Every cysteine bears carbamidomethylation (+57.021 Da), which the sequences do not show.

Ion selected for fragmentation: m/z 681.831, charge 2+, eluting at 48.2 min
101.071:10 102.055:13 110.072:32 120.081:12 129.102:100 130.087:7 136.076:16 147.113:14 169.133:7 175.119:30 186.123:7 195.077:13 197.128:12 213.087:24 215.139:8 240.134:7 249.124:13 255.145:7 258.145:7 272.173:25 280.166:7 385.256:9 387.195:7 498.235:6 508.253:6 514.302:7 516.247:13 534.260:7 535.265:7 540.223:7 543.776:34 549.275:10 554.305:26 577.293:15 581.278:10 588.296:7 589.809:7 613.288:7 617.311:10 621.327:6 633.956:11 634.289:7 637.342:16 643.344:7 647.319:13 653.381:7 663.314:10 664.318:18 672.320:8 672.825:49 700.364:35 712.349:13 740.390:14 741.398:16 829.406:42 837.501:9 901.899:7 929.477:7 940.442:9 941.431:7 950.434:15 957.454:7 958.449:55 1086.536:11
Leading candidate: EFKEEGEEIPR - 99%
Modified residues: none | Calculated monoisotopic mass: 1361.6463 Da | Source protein: Apoptotic chromatin condensation inducer in the nucleus (ACIN1, Q9UKV3) | Taxon: Homo sapiens
Ion assignments: 958.449 [y8]; 672.825 [prec-H2O++]; 829.406 [y7]; 700.364 [y6]; 543.776 [y9++]; 175.119 [y1]; 272.173 [y2]; 249.124 [a2]; 516.247 [b4-H2O]; 102.055 [a1]; 120.081 [imm. F]; 1086.536 [y9]; 617.311 [y10++]; 385.256 [y3]; 940.442 [y8-H2O]; 941.431 [y8-NH3]; 535.265 [y9-NH3++]; 255.145 [y2-NH3]; 643.344 [y5]; 534.260 [b4]; 514.302 [y4]; 258.145 [internal KE]; 240.134 [internal KE-H2O]

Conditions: Species of origin: Homo sapiens. Sample details: material: anti-Flag immunoprecipitate from whole-cell lysate; extract: Flag affinity pull-down, SDS-PAGE gel bands. Proteins were digested with trypsin. MS2 spectra: HCD, acquired on Q Exactive HF.